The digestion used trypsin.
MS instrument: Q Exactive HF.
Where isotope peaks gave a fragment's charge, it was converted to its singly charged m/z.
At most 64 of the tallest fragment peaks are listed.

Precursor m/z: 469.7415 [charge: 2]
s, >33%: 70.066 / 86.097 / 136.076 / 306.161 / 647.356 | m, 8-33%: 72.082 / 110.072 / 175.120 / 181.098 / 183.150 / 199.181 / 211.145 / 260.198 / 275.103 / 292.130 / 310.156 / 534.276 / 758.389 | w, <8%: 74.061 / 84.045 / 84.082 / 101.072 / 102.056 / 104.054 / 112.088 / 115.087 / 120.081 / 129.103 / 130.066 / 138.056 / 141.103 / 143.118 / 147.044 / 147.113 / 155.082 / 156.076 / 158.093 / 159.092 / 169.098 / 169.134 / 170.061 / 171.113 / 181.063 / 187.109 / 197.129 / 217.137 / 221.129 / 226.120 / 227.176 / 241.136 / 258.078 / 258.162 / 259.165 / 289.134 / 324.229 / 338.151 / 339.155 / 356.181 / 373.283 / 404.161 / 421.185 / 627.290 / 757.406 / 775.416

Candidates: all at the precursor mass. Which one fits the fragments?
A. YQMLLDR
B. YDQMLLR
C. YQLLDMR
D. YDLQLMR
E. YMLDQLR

C, i.e. YQLLDMR. Count the b and y ions that match: 4 for A, 2 for B, 7 for C, 3 for D and 2 for E.

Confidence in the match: very high
Identified fragments:
m/z 136.076: imm. Y
m/z 306.161: y2
m/z 86.097: imm. L/I
m/z 647.356: y5
m/z 292.130: b2
m/z 175.120: y1
m/z 199.181: LL-CO internal
m/z 758.389: y6-NH3
m/z 534.276: y4
m/z 275.103: b2-NH3
m/z 775.416: y6
m/z 421.185: y3
m/z 757.406: y6-H2O
m/z 227.176: LL internal
m/z 104.054: imm. M
m/z 101.072: imm. Q
m/z 158.093: y1-NH3
m/z 84.045: imm. Q-NH3
m/z 289.134: y2-NH3
m/z 112.088: imm. R-NH3
m/z 404.161: y3-NH3